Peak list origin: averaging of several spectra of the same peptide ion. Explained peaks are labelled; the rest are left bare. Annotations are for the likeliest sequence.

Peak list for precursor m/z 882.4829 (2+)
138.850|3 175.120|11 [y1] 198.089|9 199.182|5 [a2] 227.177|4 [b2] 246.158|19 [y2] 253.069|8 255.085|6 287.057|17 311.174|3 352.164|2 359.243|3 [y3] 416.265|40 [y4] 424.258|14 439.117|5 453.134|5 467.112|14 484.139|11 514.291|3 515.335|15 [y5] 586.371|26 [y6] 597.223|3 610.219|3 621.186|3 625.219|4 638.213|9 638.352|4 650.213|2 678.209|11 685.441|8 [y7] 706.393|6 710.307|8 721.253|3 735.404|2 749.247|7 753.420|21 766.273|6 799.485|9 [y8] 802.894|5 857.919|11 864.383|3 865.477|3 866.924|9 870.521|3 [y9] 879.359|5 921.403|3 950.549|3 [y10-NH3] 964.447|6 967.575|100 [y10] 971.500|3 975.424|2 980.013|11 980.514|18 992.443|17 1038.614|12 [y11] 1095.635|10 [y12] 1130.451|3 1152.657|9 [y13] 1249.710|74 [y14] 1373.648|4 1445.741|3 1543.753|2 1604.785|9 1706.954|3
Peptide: LLQC[Carbamidomethyl]PGGAPANVAVGIAR (near certain, 99%)
Calculated mass: 1762.9512 Da
Intensity explained: 53%
Backbone bonds with an ion: 15 of 17

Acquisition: The analysed material came from Escherichia coli. Fragment ions were generated by HCD.